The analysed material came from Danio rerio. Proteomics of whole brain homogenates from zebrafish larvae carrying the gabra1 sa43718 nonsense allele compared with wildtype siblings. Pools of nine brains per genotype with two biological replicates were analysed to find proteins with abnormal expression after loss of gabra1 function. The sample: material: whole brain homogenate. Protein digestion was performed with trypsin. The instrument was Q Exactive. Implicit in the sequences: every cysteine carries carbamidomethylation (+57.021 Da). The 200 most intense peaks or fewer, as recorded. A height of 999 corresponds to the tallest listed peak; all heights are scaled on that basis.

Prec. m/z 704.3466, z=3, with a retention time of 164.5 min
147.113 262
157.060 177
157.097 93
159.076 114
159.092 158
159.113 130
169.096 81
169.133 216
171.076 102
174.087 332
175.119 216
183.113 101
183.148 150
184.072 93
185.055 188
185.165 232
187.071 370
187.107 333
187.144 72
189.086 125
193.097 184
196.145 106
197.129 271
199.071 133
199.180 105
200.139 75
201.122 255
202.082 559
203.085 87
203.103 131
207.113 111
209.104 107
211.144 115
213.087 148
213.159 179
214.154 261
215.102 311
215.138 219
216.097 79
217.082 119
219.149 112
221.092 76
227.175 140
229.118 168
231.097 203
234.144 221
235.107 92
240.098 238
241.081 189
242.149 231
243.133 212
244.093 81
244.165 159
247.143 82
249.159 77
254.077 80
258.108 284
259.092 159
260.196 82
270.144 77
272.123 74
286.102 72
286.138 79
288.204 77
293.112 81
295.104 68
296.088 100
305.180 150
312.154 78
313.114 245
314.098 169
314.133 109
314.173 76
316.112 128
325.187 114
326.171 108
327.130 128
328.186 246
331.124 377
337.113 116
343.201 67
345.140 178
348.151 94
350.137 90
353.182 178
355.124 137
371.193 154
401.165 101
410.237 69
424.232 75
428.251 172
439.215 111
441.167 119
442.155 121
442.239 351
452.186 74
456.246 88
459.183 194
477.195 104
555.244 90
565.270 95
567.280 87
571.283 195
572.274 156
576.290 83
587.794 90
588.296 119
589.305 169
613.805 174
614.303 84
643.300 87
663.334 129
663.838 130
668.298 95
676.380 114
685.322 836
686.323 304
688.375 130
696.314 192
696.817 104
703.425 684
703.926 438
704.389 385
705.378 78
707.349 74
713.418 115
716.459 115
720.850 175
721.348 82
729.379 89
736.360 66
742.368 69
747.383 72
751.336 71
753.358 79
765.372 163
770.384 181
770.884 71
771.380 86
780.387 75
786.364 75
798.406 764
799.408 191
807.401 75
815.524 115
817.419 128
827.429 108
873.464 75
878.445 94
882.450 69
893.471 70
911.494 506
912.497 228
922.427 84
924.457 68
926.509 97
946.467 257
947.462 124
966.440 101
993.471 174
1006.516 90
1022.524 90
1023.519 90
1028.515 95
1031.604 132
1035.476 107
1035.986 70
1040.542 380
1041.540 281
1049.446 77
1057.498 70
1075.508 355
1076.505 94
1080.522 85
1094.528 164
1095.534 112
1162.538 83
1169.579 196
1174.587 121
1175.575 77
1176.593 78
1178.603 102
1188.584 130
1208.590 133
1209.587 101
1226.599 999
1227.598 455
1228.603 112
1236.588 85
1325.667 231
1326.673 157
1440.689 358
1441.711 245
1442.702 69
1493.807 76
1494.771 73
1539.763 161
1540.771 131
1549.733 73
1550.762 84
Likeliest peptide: NSEQIVDVGEELINEHASK
Est. probability: 99%
Modified residues: none | Calculated mass: 2110.0178 Da | Precursor mass error: +0.1 ppm | Matched intensity: 57% | From protein: ER membrane protein complex subunit 2 (emc2, Q6TGY8) | Residues: 29-47 | Neutral mass: 2110.018 Da | Order taken from the database: N1-S2
Labelled peaks: 147.113 (y1); 157.097 (VG internal); 159.076 (AS internal); 174.087 (a2); 184.072 (b2-H2O); 185.055 (b2-NH3); 185.165 (IV-CO internal); 187.071 (GE internal); 187.107 (VD-CO internal); 189.086 (SE-CO internal); 199.071 (SE-H2O internal); 199.180 (LI-CO internal); 202.082 (b2); 203.085 (b2 13C); 209.104 (HA internal); 213.159 (IV internal); 214.154 (QI-CO internal); 215.102 (VD internal); 215.138 (EL-CO internal); 216.097 (NE-CO internal); 217.082 (SE internal); 227.175 (LI internal); 231.097 (EE-CO internal); 234.144 (y2); 240.098 (EQ-H2O internal); 241.081 (EE-H2O internal); 242.149 (QI internal); 243.133 (EL internal); 244.093 (NE internal); 258.108 (EQ internal); 259.092 (EE internal); 272.123 (DVG internal); 286.138 (VGE internal); 305.180 (y3); 313.114 (b3-H2O); 314.098 (b3-NH3); 314.173 (VDV internal); 316.112 (GEE internal); 327.130 (SEQ-H2O internal); 328.186 (IVD internal); 331.124 (b3); 345.140 (SEQ internal); 353.182 (EQI-H2O internal); 371.193 (EQI internal); 401.165 (DVGE internal); 424.232 (y4-H2O); 441.167 (b4-H2O); 442.155 (b4-NH3); 442.239 (y4); 452.186 (NEHA internal); 456.246 (y8^2); 459.183 (b4); 555.244 (b5-NH3); 571.283 (y5); 576.290 (y10-H2O^2); 613.805 (y11^2); 614.303 (y11^2 13C); 663.334 (y12^2); 663.838 (y12^2 13C); 668.298 (y6-NH3); 685.322 (y6); 686.323 (y6 13C); 720.850 (y13^2); 721.348 (y13^2 13C); 770.384 (y14^2); 770.884 (y14^2 13C); 771.380 (y14^2 13C2); 786.364 (b7); 798.406 (y7); 799.408 (y7 13C); 882.450 (y16-NH3^2); 911.494 (y8); 912.497 (y8 13C); 946.467 (y17-H2O^2); 1022.524 (y9-H2O); 1023.519 (y9-H2O 13C); 1040.542 (y9); 1041.540 (y9 13C); 1169.579 (y10); 1208.590 (y11-H2O); 1209.587 (y11-H2O 13C); 1226.599 (y11); 1227.598 (y11 13C); 1228.603 (y11 13C2); 1325.667 (y12); 1326.673 (y12 13C); 1440.689 (y13); 1539.763 (y14); 1540.771 (y14 13C)